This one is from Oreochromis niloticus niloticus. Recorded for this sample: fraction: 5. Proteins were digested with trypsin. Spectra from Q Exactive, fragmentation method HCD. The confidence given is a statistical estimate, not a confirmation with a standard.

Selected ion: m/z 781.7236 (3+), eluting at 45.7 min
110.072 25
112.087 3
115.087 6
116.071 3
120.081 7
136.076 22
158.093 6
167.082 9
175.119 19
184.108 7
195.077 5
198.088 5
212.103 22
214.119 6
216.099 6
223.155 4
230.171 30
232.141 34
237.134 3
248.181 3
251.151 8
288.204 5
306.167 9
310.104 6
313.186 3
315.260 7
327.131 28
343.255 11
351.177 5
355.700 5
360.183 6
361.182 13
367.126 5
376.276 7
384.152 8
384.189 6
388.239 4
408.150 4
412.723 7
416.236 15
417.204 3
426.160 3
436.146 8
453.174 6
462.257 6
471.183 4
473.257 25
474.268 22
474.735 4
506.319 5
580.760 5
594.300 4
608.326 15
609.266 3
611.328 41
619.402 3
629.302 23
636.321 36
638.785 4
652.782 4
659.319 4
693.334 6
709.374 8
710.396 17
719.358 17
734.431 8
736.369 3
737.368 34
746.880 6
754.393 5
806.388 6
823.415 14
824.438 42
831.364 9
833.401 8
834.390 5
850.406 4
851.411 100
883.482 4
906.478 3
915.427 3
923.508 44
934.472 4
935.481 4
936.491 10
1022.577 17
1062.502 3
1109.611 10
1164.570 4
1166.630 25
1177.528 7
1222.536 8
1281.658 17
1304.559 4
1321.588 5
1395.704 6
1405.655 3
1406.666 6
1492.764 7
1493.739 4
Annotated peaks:
110.072: H immonium
112.087: R-NH3 immonium
136.076: Y immonium
158.093: y1-NH3
175.119: y1
184.108: internal-NP-CO
198.088: internal-TN-H2O
212.103: internal-NP
214.119: internal-VN
216.099: internal-TN
223.155: internal-HL-CO
230.171: intact tag
232.141: y2
237.134: internal-VH
251.151: internal-HL
306.167: y5^2
313.186: internal-VVN
327.131: internal-PND
351.177: internal-NVH
355.700: y6^2
361.182: y3
384.152: internal-PNDG
388.239: a2
412.723: y7^2
416.236: b2
462.257: y8^2
471.183: internal-PNDGS
473.257: b3
474.268: y4
594.300: y5-NH3
608.326: a4
611.328: y5
636.321: b4
709.374: a5
710.396: y6
719.358: b5-H2O
737.368: b5
746.880: y14^2
823.415: a6
824.438: y7
833.401: b6-H2O
834.390: b6-NH3
851.411: b6
906.478: y8-NH3
923.508: y8
1022.577: y9
1062.502: b8
1109.611: y10
1166.630: y11
1177.528: b9
1281.658: y12
1304.559: b11-NH3
1321.588: b11
1395.704: y13
1492.764: y14
Leading candidate: [TMT6plex]-GEGYTNPNDGSVVNVHLEGR
Posterior probability: 0.99
PTMs: a TMT 6/10/11-plex tag on the N-terminus; Chemical formula: C96[13C]4H156N29[15N]O35; Share of listed intensity explained: 77%; Protein match: peptidylprolyl isomerase (fkbp5, A0A669DNF5); Position in protein: 206-225; Stretches of unproven order: G1-E2